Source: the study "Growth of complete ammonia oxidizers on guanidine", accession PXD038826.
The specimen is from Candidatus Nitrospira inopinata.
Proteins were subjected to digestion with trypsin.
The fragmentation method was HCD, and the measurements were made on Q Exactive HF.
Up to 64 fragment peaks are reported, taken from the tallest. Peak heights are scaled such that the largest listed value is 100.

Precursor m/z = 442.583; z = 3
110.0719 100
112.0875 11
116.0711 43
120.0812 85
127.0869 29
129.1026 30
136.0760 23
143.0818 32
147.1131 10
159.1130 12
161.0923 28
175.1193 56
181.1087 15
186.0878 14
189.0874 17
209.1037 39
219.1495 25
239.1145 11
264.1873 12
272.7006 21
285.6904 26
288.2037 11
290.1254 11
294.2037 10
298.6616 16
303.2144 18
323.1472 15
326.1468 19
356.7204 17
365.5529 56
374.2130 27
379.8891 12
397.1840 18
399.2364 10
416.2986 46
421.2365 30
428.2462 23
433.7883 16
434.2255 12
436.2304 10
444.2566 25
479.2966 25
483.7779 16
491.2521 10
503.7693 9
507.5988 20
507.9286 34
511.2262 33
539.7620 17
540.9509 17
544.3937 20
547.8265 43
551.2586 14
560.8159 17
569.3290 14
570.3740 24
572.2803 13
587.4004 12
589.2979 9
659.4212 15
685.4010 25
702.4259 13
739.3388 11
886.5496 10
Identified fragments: y1 at 147.1131 | y2 at 303.2144 | y3 at 416.2986 | y4 at 587.4004 | y4^2 at 294.2037 | y5 at 702.4259 | y9^2 at 569.3290 | y9^3 at 379.8891 | b2 at 189.0874 | b3 at 326.1468 | b4 at 397.1840 | b5 at 511.2262 | b7 at 739.3388 | y1-H2O at 129.1026 | y4-NH3 at 570.3740 | y4-NH3^2 at 285.6904 | y5-NH3 at 685.4010 | y9-NH3^2 at 560.8159 | a2 at 161.0923 | int HAN at 323.1472 | int HANL at 436.2304 | Imm-H at 110.0719 | Imm-R-NH3 at 112.0875
Best hit: STHANLDK(carb)IRK (highly likely)
Mods: carbamylation on K8; Share of listed intensity explained: 36%; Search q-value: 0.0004; From protein: Hydroxylamine dehydrogenase (hao, A0A0S4KTM8); Protein's organism: Candidatus Nitrospira; Residues whose order the peaks leave open: S1-T2